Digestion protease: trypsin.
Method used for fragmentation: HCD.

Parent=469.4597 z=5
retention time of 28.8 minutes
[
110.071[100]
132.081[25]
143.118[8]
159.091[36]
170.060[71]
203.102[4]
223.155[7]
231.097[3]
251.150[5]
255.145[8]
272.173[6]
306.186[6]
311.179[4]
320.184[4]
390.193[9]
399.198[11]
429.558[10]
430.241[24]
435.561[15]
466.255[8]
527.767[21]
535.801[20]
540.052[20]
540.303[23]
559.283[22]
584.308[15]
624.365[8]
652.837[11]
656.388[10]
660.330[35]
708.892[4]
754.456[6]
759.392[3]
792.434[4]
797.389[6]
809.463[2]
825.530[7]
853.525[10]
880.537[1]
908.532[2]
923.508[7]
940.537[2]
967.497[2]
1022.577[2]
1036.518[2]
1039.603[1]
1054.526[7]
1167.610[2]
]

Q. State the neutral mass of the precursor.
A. From (m/z − 1.00728) × 5 we get 2342.262 Da.

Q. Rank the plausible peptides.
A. WLRVTVAGGVHISGLHTESAPR [0.99]

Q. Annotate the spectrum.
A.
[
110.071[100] [Imm-H]
132.081[25] [?]
143.118[8] [?]
159.091[36] [Imm-W]
170.060[71] [?]
203.102[4] [int(TE-CO)]
223.155[7] [int(HI-CO)]
231.097[3] [int(TE)]
251.150[5] [int(HI)]
255.145[8] [y2-NH3]
272.173[6] [y2]
306.186[6] [?]
311.179[4] [?]
320.184[4] [b5-NH3²⁺]
390.193[9] [y7-H2O²⁺]
399.198[11] [y7²⁺]
429.558[10] [?]
430.241[24] [y4]
435.561[15] [y12³⁺]
466.255[8] [?]
527.767[21] [y10²⁺]
535.801[20] [?]
540.052[20] [?]
540.303[23] [?]
559.283[22] [y5]
584.308[15] [y11²⁺]
624.365[8] [?]
652.837[11] [y12²⁺]
656.388[10] [b5]
660.330[35] [y6]
708.892[4] [b14-NH3²⁺]
754.456[6] [?]
759.392[3] [y15²⁺]
792.434[4] [?]
797.389[6] [y7]
809.463[2] [b7-NH3]
825.530[7] [?]
853.525[10] [?]
880.537[1] [?]
908.532[2] [?]
923.508[7] [b9-NH3]
940.537[2] [b9]
967.497[2] [y9]
1022.577[2] [b10-NH3]
1036.518[2] [y10-H2O]
1039.603[1] [b10]
1054.526[7] [y10]
1167.610[2] [y11]
]

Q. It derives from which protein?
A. Fatty acid synthase (FASN, P49327), residues 1083 to 1104.

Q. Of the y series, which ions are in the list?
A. y2, y4, y5, y6, y7, y9, y10, y11, y12 and y15.

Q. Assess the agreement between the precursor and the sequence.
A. The theoretical m/z is 469.4594, which gives an error of +0.6 ppm.

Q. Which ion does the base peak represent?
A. m/z 110.071 = Imm-H; the immonium ion of histidine.